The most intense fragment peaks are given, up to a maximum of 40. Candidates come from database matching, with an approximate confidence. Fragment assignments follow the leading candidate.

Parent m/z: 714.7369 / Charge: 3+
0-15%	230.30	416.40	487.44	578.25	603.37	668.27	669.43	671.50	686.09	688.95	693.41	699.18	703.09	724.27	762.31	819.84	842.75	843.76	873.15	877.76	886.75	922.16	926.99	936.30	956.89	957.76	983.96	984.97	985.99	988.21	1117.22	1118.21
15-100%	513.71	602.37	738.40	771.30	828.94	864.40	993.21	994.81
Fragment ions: y6+ 668.27; y7++ 513.71; y8++ 578.25; y10++ 686.09; y12++ 771.30; y13++ 828.94; y14++ 864.40; b1+ 416.40; b2+ 487.44; b3+ 602.37; b9++ 738.40; b12++ 886.75; b13++ 936.30; b12-H2O++ 877.76; b3+ iso1 603.37; y6+ iso1 669.43
Proposed peptide: (tmt)-WAN(deam)GLSEEK(tmt)PLSVPR
Confidence: highly likely
Mods: a TMT 6/10/11-plex tag on the N-terminus, deamidation on N3 and a TMT 6/10/11-plex tag on K9
Molecular formula: C91[13C]8H158N22[15N]2O28
Bond coverage: 9 of 14
Neutral mass: 2141.189 Da
Order not shown by the fragments: G4-L5, S6-E7, P10-S12, P14-R15

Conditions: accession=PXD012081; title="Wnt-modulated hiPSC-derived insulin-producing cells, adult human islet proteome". Sample source (organism): Homo sapiens. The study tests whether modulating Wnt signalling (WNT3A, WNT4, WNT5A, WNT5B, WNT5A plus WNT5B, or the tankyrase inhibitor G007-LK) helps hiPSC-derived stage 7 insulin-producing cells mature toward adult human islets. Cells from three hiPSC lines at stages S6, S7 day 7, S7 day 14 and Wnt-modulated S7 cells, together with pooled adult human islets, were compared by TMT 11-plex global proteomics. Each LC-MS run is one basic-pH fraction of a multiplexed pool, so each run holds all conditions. The sample: run type: fraction series; material: hiPSC-derived pancreatic endocrine cells and adult pancreatic islets (mixed in TMT pool); extract: basic pH reversed-phase peptide fraction. Protein cleavage by trypsin. Peptides were fragmented with CID and the spectra were recorded on Orbitrap Fusion. MS2 resolution: low (0.5 m/z tolerance).